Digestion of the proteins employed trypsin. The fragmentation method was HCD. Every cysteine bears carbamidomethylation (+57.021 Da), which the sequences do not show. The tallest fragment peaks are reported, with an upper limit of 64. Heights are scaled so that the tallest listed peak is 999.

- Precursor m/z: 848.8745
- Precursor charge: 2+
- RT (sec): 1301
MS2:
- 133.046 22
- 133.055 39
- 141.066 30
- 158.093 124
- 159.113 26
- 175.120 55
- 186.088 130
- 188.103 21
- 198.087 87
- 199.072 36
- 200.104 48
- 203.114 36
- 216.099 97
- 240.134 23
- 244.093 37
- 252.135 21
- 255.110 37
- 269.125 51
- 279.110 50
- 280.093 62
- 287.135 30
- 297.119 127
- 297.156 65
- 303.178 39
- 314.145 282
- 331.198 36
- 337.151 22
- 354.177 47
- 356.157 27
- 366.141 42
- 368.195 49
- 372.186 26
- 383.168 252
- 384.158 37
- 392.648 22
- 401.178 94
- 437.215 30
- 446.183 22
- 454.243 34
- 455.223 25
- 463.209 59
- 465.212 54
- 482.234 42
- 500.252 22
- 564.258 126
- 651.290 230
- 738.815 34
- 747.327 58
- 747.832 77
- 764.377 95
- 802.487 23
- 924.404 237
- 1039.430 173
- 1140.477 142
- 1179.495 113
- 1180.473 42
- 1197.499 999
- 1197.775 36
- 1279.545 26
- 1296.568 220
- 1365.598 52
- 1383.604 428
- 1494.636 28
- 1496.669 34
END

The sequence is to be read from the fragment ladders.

The precursor at m/z 848.8745 with charge 2+ has a neutral mass of 1695.734 Da.

From the C-terminus, the y series, with water plus one proton (19.018) as its origin:
y1 175.120: +156.102 = R
y2 303.178: +128.058 = Q
y3 463.209: +160.031 = C(+57.02)
y4 564.258: +101.049 = T
y5 651.290: +87.032 = S
y6 764.377: +113.087 = L/I
y7 924.404: +160.027 = C(+57.02)
y8 1039.430: +115.026 = D
y9 1140.477: +101.047 = T
y10 1197.499: +57.022 = G
y11 1296.568: +99.069 = V
y12 1383.604: +87.036 = S
The gap from the last y ion to the whole peptide (MH+) is 313.14, which corresponds to a gap (residues unknown)

Beginning at a proton (1.007), read the b ions from the N-terminus:
b2 186.088: +185.081 = a mass that would fit A + N, or G + Q
b3 314.145: +128.057 = Q
b4 401.178: +87.033 = S
b5 500.252: +99.074 = V

Partial sequence: {185.081}QSVGTDCLSTCQR. Mass does not tell L from I, so L stands for either.

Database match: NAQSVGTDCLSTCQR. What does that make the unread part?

NA accounts for the 185.081 gap (calc. 185.080).
The whole peptide comes to 1695.730 Da, against 1695.734 measured.

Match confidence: secure, 99%
What each peak is:
175.120: y1+
303.178: y2+
463.209: y3+
564.258: y4+
651.290: y5+
764.377: y6+
924.404: y7+
1039.430: y8+
1140.477: y9+
1197.499: y10+
1296.568: y11+
1383.604: y12+
186.088: b2+
314.145: b3+
401.178: b4+
500.252: b5+
446.183: y3-NH3+
1179.495: y10-H2O+
1180.473: y10-NH3+
1279.545: y11-NH3+
1365.598: y12-H2O+
1494.636: y13-NH3+
747.327: y13-H2O++
297.119: b3-NH3+
383.168: b4-H2O+
482.234: b5-H2O+
158.093: a2+
188.103: int. QS-CO
198.087: int. QS-H2O
200.104: int. AQ
216.099: int. QS
269.125: int. AQS-H2O
287.135: int. AQS
372.186: int. QSVG
747.832: y13-H2O++ isotope